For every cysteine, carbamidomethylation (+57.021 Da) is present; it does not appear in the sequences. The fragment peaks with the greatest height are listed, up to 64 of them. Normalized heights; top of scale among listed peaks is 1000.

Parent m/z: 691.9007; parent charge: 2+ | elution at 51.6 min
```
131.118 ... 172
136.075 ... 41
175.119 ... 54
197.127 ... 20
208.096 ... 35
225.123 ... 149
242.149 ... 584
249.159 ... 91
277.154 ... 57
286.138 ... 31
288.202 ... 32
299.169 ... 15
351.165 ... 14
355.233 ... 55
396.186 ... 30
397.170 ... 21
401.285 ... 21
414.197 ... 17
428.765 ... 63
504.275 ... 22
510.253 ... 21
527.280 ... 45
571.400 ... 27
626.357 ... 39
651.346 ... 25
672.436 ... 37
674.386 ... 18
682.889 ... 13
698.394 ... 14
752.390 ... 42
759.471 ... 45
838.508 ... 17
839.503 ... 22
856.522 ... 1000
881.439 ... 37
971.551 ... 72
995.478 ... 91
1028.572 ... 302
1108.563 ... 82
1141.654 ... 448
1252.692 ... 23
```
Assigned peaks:
y1	175.119
b2-NH3	225.123
b2	242.149
LGD internal	286.138
y2	288.202
QLG internal	299.169
b3	355.233
y3	401.285
QLGD internal	414.197
y8 2+	428.765
b5-NH3	510.253
b5	527.280
y12-H2O 2+	626.357
y6	672.436
y7	759.471
y8-H2O	838.508
y8-NH3	839.503
y8	856.522
y9	971.551
y10	1028.572
y11	1141.654
y12-NH3	1252.692
Best candidate: LQLGDPSTGLLIR
How sure: 0.99
Theoretical neutral mass: 1381.7929 Da
Precursor mass error: -4.4 ppm
Share of listed intensity explained: 78%
Organism: Homo sapiens
Order not shown by the fragments: L1-Q2, T8-L10

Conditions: The biological material was derived from Homo sapiens. The technique used to fragment the peptides was HCD.